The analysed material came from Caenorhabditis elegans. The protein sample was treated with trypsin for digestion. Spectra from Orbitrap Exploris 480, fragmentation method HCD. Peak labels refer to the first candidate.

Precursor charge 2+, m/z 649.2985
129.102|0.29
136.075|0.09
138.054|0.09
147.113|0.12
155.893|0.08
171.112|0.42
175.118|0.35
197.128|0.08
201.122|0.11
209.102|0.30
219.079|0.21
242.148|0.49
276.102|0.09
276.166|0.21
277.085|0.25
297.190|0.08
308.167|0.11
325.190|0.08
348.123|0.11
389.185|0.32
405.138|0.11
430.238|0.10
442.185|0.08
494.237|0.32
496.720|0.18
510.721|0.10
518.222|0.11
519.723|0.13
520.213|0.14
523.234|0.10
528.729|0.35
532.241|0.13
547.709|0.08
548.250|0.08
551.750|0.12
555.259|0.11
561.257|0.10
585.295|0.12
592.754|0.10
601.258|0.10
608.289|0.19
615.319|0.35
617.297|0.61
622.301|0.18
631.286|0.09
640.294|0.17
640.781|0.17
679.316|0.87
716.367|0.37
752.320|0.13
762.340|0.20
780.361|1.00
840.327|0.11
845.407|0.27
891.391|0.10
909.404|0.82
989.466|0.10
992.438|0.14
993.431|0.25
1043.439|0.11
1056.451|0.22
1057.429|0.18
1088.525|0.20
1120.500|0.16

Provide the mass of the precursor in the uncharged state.
The m/z less the proton mass (1.00728), all multiplied by 2, is 1296.582 Da.

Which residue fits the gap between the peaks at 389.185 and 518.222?
The residue mass of glutamate (E) is 129.043, which matches the gap of 129.037.

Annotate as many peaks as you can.
171.11 b2; 175.12 y1; 219.08 int(AM[+15.9949]); 242.15 b3; 276.10 int(GAM[+15.9949]); 276.17 y2; 277.09 int(M[+15.9949]E); 348.12 int(AM[+15.9949]E); 389.19 b4; 430.24 y4-CH4SO; 494.24 y4; 518.22 b5; 519.72 y9-H2O++; 520.21 y9-NH3++; 528.73 y9++; 592.75 y11++; 601.26 b6-H2O; 615.32 y6-CH4SO; 617.30 precursor-CH4SO++; 622.30 y5; 640.29 precursor-H2O++; 640.78 precursor-NH3++; 679.32 y6; 716.37 y7-CH4SO; 780.36 y7; 845.41 y8-CH4SO; 891.39 y8-H2O; 909.40 y8; 992.44 y9-CH4SO; 1056.45 y9; 1120.50 y11-CH4SO

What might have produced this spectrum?
LGAM[+15.9949]ETGQAM[+15.9949]TR - 99%